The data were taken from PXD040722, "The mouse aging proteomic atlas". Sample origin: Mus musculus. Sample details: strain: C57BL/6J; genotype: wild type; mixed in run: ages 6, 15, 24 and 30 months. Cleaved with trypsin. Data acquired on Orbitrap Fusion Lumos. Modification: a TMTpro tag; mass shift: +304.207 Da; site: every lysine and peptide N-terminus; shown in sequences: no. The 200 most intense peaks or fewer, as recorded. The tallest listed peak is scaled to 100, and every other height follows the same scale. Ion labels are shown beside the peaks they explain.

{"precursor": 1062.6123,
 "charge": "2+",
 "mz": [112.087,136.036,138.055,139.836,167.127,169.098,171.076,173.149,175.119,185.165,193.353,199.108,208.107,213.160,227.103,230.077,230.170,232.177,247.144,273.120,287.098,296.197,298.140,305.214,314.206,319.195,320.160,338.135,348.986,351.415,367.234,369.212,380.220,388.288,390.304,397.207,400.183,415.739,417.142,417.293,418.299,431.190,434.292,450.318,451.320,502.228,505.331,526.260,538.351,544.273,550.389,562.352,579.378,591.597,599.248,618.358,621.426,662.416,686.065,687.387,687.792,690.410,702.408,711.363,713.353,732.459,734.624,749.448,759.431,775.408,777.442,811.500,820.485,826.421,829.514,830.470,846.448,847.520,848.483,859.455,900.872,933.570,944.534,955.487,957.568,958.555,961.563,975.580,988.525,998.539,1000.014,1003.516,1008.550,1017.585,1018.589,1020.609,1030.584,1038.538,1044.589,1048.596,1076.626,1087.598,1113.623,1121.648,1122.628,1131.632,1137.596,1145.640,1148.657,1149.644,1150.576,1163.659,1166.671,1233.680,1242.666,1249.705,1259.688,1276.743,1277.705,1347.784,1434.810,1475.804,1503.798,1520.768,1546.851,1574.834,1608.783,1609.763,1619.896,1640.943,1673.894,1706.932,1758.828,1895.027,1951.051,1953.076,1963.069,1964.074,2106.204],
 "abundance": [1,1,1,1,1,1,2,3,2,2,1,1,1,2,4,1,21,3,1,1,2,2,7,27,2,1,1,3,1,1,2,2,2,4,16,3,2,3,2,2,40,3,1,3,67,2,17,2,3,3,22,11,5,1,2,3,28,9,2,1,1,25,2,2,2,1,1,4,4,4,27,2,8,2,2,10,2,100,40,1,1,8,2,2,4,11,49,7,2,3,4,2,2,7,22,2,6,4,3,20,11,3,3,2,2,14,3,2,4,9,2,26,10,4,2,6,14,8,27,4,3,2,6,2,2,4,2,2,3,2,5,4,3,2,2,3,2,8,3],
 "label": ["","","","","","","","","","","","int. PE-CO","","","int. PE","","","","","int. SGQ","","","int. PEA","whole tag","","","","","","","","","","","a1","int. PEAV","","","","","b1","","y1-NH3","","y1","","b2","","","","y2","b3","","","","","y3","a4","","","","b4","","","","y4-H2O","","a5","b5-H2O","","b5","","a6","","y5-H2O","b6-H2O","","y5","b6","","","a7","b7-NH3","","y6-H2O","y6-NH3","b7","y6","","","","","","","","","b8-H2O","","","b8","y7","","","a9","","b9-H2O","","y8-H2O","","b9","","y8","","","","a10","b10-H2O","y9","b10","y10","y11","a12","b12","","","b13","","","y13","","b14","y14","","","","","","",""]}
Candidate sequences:
1) LSGQSAISTQPEAVK (prob. 99%)
Mods: only the fixed ones | Formula: C80[13C]14H160N20[15N]4O30 | Share of listed intensity explained: 75% | Bond coverage: 13 of 14 | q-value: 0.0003 | Species: Mus musculus | Precursor neutral mass: 2123.210 Da | Residues whose order the peaks leave open: P11-E12